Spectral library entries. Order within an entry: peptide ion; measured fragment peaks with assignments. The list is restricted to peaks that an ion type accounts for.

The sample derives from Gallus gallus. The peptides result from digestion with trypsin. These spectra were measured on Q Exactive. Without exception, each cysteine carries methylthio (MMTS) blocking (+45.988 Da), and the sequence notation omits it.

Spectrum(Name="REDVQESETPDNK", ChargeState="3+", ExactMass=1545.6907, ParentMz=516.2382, msms=[(101.071,100.0,"Q immonium"),(131.080,5.1,"y2++"),(147.112,2.9,"y1"),(244.129,2.3,"y2-NH3"),(261.156,10.5,"y2"),(401.177,21.7,"b3"),(456.208,7.9,"y4-NH3"),(473.238,18.4,"y4"),(500.247,21.2,"b4"),(574.284,7.5,"y5"),(628.306,14.8,"b5"),(757.346,7.0,"b6"),(790.359,5.2,"y7")])
P(correct): 0.99

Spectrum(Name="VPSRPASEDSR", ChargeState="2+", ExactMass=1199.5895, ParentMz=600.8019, msms=[(158.092,2.5,"y1-NH3"),(169.134,1.9,"a2"),(197.128,1.9,"b2"),(262.152,100.0,"y2"),(440.262,6.7,"b4"),(542.758,11.6,"y10-NH3++"),(551.270,2.9,"y10++"),(591.794,20.5,"prec-H2O++"),(761.343,16.0,"y7"),(824.423,3.5,"b8"),(922.426,3.0,"b9-NH3"),(939.453,77.1,"b9"),(1026.482,2.2,"b10")])
P(correct): 0.99